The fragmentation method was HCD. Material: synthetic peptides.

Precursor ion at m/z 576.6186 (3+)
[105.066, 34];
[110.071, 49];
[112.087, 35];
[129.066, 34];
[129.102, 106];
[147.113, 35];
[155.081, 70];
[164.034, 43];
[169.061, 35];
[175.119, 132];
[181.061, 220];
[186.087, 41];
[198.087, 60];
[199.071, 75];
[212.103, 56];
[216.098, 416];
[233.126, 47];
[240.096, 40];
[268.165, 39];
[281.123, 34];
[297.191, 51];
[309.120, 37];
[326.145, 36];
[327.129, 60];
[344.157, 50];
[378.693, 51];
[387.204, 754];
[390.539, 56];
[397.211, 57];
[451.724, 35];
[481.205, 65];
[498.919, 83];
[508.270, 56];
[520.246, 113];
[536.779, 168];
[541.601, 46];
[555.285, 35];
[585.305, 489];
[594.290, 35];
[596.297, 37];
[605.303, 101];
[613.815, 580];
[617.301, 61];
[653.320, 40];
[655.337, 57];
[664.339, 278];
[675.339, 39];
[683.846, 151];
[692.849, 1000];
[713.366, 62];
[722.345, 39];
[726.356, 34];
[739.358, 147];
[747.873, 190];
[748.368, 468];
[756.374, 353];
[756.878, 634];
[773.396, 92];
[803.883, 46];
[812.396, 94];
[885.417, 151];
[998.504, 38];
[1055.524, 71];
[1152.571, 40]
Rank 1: SQQGTGPGLEPRGSNSR
Chance of being right: 0.99
Modified residues: none; Molecular formula: C68H114N26O27; Theoretical neutral mass: 1726.8347 Da; Precursor mass error: -0.4 ppm; Explained intensity: 82%; Cleavages seen: 11 of 16; Neutral mass: 1726.834 Da; Order not fixed by the main ion series: S1-Q2, P11-R12, G13-S16
Annotation: 175.12 (y1); 520.25 (y5); 773.40 (y7); 387.20 (y7++); 451.72 (y8++); 508.27 (y9++); 536.78 (y10++); 585.31 (y11++); 613.82 (y12++); 664.34 (y13++); 692.85 (y14++); 756.88 (y15++); 216.10 (b2); 344.16 (b3); 756.37 (y7-NH3); 378.69 (y7-NH3++); 885.42 (y8-NH3); 998.50 (y9-NH3); 1055.52 (y10-NH3); 1152.57 (y11-NH3); 605.30 (y12-NH3++); 655.34 (y13-H2O++); 683.85 (y14-H2O++); 747.87 (y15-H2O++); 748.37 (y15-NH3++); 812.40 (y16-NH3++); 198.09 (b2-H2O); 199.07 (b2-NH3); 326.15 (b3-H2O); 327.13 (b3-NH3); 596.30 (b12-NH3++); 155.08 (internal-GP); 186.09 (internal-QG); 212.10 (internal-GPG); 268.17 (internal-PGL); 397.21 (internal-PGLE); 112.09 (immonium R-NH3)